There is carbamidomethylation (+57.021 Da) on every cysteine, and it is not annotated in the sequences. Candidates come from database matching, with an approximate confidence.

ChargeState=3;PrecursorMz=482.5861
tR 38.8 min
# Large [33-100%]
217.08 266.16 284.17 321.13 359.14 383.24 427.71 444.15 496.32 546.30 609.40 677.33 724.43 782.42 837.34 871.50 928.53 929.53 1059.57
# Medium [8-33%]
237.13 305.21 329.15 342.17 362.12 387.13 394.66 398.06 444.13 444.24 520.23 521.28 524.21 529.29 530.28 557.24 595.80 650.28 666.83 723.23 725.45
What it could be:
* IGSEMGFDLLVHK (confidence 99%)
PTMs: none; Precursor error: -1.4 ppm; Share of listed intensity explained: 50%; Bond coverage: 9 of 12; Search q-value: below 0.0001; Protein: Sulfate adenylyltransferase subunit 2 (cysD, Q9A881); Protein positions: 88-100; Species: Caulobacter vibrioides; Observed mass: 1444.736 Da
Marked peaks: 284.17 y2; 383.24 y3; 496.32 y4; 609.40 y5; 305.21 y5^2; 724.43 y6; 871.50 y7; 928.53 y8; 1059.57 y9; 530.28 y9^2; 666.83 y12^2; 837.34 b8; 521.28 y9-H2O^2; 557.24 b6-H2O; 217.08 internal SE; 237.13 internal VH

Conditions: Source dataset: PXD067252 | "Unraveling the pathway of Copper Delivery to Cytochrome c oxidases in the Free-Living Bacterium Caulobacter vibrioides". The sample derives from Caulobacter vibrioides NA1000. Proteins were cut into peptides with trypsin. Run on timsTOF Pro.